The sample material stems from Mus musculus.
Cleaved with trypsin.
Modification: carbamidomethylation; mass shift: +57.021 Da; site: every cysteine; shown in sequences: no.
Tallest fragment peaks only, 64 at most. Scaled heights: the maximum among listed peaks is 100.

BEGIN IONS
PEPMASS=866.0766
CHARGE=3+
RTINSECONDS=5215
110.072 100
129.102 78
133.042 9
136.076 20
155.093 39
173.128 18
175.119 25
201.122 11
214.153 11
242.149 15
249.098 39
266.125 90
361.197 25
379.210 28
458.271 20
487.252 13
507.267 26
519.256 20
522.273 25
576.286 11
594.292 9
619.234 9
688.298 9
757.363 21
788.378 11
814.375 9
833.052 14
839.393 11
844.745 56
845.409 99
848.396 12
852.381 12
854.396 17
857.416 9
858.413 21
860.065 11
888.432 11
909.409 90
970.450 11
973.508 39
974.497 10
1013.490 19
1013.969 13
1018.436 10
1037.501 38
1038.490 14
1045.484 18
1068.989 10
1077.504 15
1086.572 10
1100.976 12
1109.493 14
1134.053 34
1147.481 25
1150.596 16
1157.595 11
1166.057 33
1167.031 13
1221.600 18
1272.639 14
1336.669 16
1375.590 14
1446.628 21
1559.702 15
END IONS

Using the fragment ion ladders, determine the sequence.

In neutral form, the 3+ precursor at m/z 866.0766 has a mass of 2595.208 Da.

y series, C-terminal end first, starting from the mass of water plus a proton (19.018):
y1 175.119: +156.101 = R
y(n) 522.273: +347.154 = an unassigned stretch
y(n) 852.381: +330.108 = an unassigned stretch
y(n) 909.409: +57.028 = G
y(n) 1037.501: +128.092 = K
y(n) 1150.596: +113.095 = L/I
y(n) 1336.669: +186.073 = possibly W, or A + D, or E + G (order not shown)
End of the y ladder to MH+: 1259.55 = an unassigned stretch

b fragments, read from the N-terminus, starting with one proton (1.007):
b2 266.125: +265.118 = possibly H + Q (order not shown)
b3 379.210: +113.085 = L/I
b4 507.267: +128.057 = Q
b5 594.292: +87.025 = S
b6 757.363: +163.071 = Y
b7 858.413: +101.050 = T
b8 1018.436: +160.023 = C(+57.02)
b9 1147.481: +129.045 = E
b11 1375.590: +228.109 = possibly D + L/I, or E + V, or M + P (order not shown)
b12 1446.628: +71.038 = A
b13 1559.702: +113.074 = L/I

Between the cleavages of b 1147.481 and y 1336.669, by the precursor mass: 113.07 = L/I
Between the cleavages of b 1375.590 and y 1336.669, by the precursor mass: 115.04 = D

Putting the steps together: [265.118]LQSYTCELDALKG[330.108][347.154]R. This is not a full sequence. L = Leu or Ile.

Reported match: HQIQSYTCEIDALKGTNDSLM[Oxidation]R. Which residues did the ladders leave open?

The gap of 265.118 is HQ, calculated 265.117.
The gap of 330.108 is TND, calculated 330.118.
The gap of 347.154 is SLM[Oxidation], calculated 347.151.
Total: 2595.206 Da calculated, 2595.208 Da from the precursor.

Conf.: 0.99
Ions assigned:
- 110.072: imm(H)
- 133.042: imm(C(cam))
- 136.076: imm(Y)
- 173.128: SL-CO internal
- 175.119: y1
- 201.122: SL internal
- 214.153: QI-CO internal
- 242.149: QI internal
- 249.098: b2-NH3
- 266.125: b2
- 361.197: b3-H2O
- 379.210: b3
- 458.271: y4-CH4SO
- 507.267: b4
- 519.256: y9++
- 522.273: y4
- 576.286: b5-H2O
- 594.292: b5
- 688.298: b11++
- 757.363: b6
- 844.745: precursor-CH4SO+++
- 845.409: y8-CH4SO
- 852.381: y7
- 858.413: b7
- 860.065: precursor-H2O+++
- 909.409: y8
- 973.508: y9-CH4SO
- 1018.436: b8
- 1037.501: y9
- 1045.484: y18++
- 1077.504: y19-CH4SO++
- 1100.976: y19-NH3++
- 1109.493: y19++
- 1134.053: y20-CH4SO++
- 1147.481: b9
- 1150.596: y10
- 1166.057: y20++
- 1336.669: y12
- 1375.590: b11
- 1446.628: b12
- 1559.702: b13